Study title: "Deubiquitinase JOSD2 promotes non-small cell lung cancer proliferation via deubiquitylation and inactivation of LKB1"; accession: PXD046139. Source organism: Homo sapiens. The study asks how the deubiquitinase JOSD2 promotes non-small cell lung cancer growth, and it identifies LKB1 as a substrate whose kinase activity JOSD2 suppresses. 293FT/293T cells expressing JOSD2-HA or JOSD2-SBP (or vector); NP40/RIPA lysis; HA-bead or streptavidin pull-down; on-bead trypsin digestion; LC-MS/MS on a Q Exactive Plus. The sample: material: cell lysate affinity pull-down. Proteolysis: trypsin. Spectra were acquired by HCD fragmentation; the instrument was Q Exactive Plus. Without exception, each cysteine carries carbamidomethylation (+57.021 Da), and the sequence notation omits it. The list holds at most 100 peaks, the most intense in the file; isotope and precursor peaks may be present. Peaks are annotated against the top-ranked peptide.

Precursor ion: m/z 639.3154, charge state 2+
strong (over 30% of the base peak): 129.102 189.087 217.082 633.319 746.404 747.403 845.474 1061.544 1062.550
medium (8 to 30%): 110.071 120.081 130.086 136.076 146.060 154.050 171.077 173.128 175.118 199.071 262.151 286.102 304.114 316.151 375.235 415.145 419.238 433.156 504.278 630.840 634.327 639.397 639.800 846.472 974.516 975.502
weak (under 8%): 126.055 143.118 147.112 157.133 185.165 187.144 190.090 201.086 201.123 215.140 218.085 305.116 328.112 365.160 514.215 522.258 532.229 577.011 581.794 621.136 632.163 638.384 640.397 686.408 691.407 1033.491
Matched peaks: y1 +R = 175.12 | y2 +S = 262.15 | y3 +I = 375.24 | y4 +E = 504.28 | y5 +E = 633.32 | y6 +L = 746.40 | y7 +V = 845.47 | y8 +E = 974.52 | y9 +S = 1061.54 | b2 +SE = 217.08 | b3 +S = 304.11 | b4 +E = 433.16 | b5 +V = 532.23 | b2-H2O = 199.07 | b3-H2O = 286.10 | b4-H2O = 415.15 | b5-H2O = 514.22 | a2 = 189.09 | int. IS-CO = 173.13 | int. IS = 201.12 | int. SEV = 316.15 | a2 iso1 = 190.09 | b2 iso1 = 218.09 | y5 iso1 = 634.33 | y6 iso1 = 747.40 | y7 iso1 = 846.47 | y9 iso1 = 1062.55
First choice: SESEVLEEISR, almost certain, 99%
Modifications: none
Molecular formula: C52H88N14O23
Calculated monoisotopic mass: 1276.6147 Da
Bonds covered: 9 of 10
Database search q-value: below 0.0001
Protein's organism: Homo sapiens
Precursor neutral mass: 1276.616 Da